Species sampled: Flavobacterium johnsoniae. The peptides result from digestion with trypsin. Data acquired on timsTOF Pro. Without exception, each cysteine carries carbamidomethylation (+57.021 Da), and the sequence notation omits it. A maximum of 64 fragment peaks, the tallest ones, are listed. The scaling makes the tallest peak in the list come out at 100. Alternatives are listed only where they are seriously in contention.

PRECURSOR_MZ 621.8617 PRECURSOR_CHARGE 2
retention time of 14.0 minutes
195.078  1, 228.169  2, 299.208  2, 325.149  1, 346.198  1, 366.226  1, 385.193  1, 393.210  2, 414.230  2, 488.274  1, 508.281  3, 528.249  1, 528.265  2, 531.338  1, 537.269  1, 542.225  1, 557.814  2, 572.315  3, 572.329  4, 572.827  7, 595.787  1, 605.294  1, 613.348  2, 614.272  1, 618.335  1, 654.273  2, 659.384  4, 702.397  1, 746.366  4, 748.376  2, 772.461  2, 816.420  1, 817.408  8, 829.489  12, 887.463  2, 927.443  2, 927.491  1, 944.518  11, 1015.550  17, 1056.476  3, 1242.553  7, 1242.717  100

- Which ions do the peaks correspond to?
  228.169 = b(2); 299.208 = b(3); 414.230 = b(4); 508.281 = y(9) 2+; 572.329 = y(10) 2+; 613.348 = precursor-NH3 2+; 659.384 = y(5); 772.461 = y(6); 829.489 = y(7); 927.491 = y(8)-NH3; 944.518 = y(8); 1015.550 = y(9); 1242.717 = precursor

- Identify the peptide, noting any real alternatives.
  VKAN[Deamidated]GIELNRK, 99%

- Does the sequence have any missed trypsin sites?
  2 (after K2 and R10).